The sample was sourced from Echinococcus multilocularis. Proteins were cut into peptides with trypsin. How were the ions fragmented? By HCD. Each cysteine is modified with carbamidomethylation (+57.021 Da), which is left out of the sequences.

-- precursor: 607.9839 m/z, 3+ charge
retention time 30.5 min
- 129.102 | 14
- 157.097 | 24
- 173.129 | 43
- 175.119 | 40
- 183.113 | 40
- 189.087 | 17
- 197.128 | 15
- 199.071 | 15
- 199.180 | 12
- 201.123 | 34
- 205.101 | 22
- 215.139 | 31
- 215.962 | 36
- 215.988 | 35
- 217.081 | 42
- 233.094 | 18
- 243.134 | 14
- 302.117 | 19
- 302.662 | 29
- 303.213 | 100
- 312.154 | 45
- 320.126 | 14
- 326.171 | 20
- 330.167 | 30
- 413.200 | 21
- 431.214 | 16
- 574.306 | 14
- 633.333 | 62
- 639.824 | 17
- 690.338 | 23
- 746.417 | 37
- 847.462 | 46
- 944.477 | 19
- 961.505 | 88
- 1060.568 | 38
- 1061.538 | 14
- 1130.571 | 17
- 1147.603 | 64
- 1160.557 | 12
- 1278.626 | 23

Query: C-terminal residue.
Arginine, written R.

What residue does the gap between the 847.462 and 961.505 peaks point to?
The residue mass of asparagine (N) is 114.043, which matches the gap of 114.043.

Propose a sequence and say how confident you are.
  ISELTMSVNTLTNDKR [almost certain]

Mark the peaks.
y1	175.12
y2	303.21
y5	633.33
y6	746.42
y7	847.46
y8	961.51
y9	1060.57
y10	1147.60
y10^2	574.31
y11	1278.63
y11^2	639.82
b2	201.12
b3	330.17
y8-17	944.48
y10-17	1130.57
b2-18	183.11
b3-18	312.15
a2	173.13
SE-28 internal	189.09
LT-18 internal	197.13
SE-18 internal	199.07
TM-28 internal	205.10
LT internal	215.14
SE internal	217.08
TM internal	233.09
EL internal	243.13
TMS-18 internal	302.12
TMS internal	320.13
SELT internal	431.21

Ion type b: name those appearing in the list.
b2 and b3.

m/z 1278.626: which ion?
m/z 1278.626 corresponds to y11, i.e. the last 11 residues (MSVNTLTNDKR), charge 1+.